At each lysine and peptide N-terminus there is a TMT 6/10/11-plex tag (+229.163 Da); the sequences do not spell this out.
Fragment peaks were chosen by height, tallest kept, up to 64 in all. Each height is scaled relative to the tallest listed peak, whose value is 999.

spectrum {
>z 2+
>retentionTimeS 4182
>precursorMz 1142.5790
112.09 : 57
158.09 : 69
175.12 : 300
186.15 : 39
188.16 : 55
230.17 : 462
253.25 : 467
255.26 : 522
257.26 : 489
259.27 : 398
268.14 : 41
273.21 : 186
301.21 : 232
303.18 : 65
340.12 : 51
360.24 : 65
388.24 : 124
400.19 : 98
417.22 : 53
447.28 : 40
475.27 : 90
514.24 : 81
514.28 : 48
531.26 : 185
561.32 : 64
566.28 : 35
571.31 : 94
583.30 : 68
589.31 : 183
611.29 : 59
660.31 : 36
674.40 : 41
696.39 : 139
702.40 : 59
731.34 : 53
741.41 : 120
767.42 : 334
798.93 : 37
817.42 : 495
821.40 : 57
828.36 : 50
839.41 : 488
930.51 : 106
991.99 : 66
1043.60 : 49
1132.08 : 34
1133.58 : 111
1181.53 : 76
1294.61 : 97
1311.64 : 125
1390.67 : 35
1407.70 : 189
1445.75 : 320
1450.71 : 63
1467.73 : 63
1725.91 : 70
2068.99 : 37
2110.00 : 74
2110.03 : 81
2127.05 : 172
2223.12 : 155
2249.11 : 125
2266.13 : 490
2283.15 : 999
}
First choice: not identified
Observed mass: 2283.143 Da

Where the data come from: The sample analysed here came from Lathyrus oleraceus subsp. oleraceus. Sample details: material: seed protein isolate. The sample was digested using trypsin. The instrument used was Q Exactive.